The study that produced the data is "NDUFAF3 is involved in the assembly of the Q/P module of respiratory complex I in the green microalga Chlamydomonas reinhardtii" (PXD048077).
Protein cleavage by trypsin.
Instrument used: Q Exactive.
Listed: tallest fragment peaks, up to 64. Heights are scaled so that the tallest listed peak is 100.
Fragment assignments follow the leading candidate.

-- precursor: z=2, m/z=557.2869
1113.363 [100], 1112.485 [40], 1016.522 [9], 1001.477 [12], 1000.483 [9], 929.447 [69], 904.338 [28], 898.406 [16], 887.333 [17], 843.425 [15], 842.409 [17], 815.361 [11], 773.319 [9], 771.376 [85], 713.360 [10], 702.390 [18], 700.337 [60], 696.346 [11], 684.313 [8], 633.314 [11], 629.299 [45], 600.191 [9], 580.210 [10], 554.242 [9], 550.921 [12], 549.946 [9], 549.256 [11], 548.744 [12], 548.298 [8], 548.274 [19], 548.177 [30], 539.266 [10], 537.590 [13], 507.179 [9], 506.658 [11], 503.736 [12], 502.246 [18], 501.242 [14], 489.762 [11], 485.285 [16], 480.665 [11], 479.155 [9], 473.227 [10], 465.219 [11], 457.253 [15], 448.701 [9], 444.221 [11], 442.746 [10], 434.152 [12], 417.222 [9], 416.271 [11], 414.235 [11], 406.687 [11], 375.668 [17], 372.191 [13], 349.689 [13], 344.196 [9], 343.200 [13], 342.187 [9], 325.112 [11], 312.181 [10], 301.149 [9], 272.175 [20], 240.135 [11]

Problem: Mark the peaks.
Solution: int ASAA 301.149, b4+ 343.200, b5+ 414.235, y4+ 444.221, y5+ 501.242, y7+ 629.299, y8+ 700.337, y9+ 771.376, y10+ 842.409, y11+ 929.447, y12+ 1000.483

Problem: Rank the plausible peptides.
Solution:
* LASAAAAGGPDGR: near certain

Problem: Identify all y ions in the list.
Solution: y4, y5, y7, y8, y9, y10, y11 and y12.

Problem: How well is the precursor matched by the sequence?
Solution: theoretical_mz=557.2860; error=+1.6 ppm.

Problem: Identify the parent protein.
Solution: Small ribosomal subunit protein bS18c (CHLRE_09g388282v5, A0A2K3DDW6), residues 130 to 142.

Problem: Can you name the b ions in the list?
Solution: b4 and b5.